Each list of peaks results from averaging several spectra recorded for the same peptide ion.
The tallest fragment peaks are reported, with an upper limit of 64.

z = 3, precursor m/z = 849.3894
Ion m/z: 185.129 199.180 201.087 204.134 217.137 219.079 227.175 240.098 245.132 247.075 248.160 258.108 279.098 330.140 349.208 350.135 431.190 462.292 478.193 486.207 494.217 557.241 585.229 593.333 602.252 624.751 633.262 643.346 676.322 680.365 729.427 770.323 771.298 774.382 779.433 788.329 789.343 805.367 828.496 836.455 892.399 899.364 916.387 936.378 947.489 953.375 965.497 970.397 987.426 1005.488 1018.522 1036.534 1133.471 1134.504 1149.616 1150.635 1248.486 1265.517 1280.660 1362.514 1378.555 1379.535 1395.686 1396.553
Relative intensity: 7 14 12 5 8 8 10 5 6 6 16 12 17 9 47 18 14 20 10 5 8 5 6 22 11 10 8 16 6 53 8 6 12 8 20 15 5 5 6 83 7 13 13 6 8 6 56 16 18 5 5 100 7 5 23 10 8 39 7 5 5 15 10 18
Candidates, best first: {"NSQTGN[Deamidated]WQAYDMIAEGVSMITTK": "55%", "NSQTGNWQ[Deamidated]AYDMIAEGVSMITTK": "40%"}
Source protein: Intermembrane phospholipid transport system binding protein MlaC (mlaC, P0ADV7) | Residues: 155-177
Annotated peaks (best match):
ion	m/z
internal-IA	185.129
internal-AE	201.087
internal-MI-CO	217.137
internal-SM	219.079
internal-AEG-H2O	240.098
internal-MI	245.132
internal-DM	247.075
y2	248.160
internal-AEG	258.108
internal-YD	279.098
b3	330.140
y3	349.208
internal-AYD	350.135
b4	431.190
y4	462.292
internal-QAYD	478.193
b6-H2O	585.229
y5	593.333
y6	680.365
y7	779.433
y8	836.455
b8-H2O	899.364
y9-H2O	947.489
y9	965.497
b9-H2O	970.397
y10-H2O	1018.522
y10	1036.534
b10-H2O	1133.471
y11	1149.616
y11 isotope	1150.635
b11-H2O	1248.486
y12	1280.660
b12-H2O	1379.535
y13	1395.686

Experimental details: Material from Escherichia coli was analysed. The peptide ions were fragmented by HCD.